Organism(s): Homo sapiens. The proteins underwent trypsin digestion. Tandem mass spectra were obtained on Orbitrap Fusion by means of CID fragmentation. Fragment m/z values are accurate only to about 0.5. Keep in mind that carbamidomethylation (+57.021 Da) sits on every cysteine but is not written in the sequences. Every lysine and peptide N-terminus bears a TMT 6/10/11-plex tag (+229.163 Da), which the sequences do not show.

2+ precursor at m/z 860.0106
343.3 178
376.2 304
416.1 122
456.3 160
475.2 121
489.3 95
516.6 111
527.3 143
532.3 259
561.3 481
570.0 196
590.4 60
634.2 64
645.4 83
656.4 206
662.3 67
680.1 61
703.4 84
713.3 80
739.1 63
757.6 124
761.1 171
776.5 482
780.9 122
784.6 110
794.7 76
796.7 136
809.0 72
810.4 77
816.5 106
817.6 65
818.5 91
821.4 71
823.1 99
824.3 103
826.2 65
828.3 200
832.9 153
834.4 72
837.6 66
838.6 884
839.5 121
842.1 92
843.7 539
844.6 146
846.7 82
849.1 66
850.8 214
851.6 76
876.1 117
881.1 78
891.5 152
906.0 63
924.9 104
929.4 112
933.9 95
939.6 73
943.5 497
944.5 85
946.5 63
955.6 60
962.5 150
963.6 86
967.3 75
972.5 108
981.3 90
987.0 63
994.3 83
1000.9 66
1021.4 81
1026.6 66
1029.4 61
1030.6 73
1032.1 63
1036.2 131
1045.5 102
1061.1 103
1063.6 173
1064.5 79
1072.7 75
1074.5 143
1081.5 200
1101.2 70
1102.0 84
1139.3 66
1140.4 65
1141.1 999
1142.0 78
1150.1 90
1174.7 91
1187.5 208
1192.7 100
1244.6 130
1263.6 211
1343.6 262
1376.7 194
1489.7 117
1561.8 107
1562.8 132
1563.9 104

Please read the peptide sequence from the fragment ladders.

Converting the precursor at m/z 860.0106 (2+) to neutral mass gives 1718.007 Da.

Starting from water plus a proton (19.018), the y series reads from the C-terminus:
y1 376.2: +357.2 = K(+229.16)
y2 475.2: +99.0 = V
y3 532.3: +57.1 = G
y4 645.4: +113.1 = L/I
y5 776.5: +131.1 = M
y6 891.5: +115.0 = D
y7 962.5: +71.0 = A
y8 1063.6: +101.1 = T
y9 1192.7: +129.1 = E
y10 1263.6: +70.9 = A
y11 1376.7: +113.1 = L/I
Going from the last y ion to the whole peptide (MH+): 342.3 = L/I with the terminal +229.16

b series, N-terminal residue first, counted from a proton (1.007):
b1 343.3: +342.3 = L/I with the terminal +229.16
b2 456.3: +113.0 = L/I
b3 527.3: +71.0 = A
b4 656.4: +129.1 = E
b 943.5: +287.1 = a mass that would fit M + R, or T + W
b 1074.5: +131.0 = M
b 1187.5: +113.0 = L/I
b 1244.6: +57.1 = G
b 1343.6: +99.0 = V
The whole peptide (MH+ - H2O) lies 357.4 above the last b ion, matching K(+229.16)

The peptide assignment is LLAETADMIGVK, for which the calculated mass is 1718.005 Da. Caveat: nothing in these steps tells L from I.

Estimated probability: 0.99
Peak annotations: b7 (943.5); y5 (776.5); y1 (376.2); b11 (1343.6); y3 (532.3); prec-H2O²⁺ (850.8); y10 (1263.6); b9 (1187.5); b4 (656.4); y11 (1376.7); b1 (343.3); y8 (1063.6); b2 (456.3); y6 (891.5); y7 (962.5); b3 (527.3); b8 (1074.5); b10 (1244.6); y2 (475.2); y9 (1192.7); y7+i (963.6); y4 (645.4); y8+i (1064.5); b6-H2O (810.4)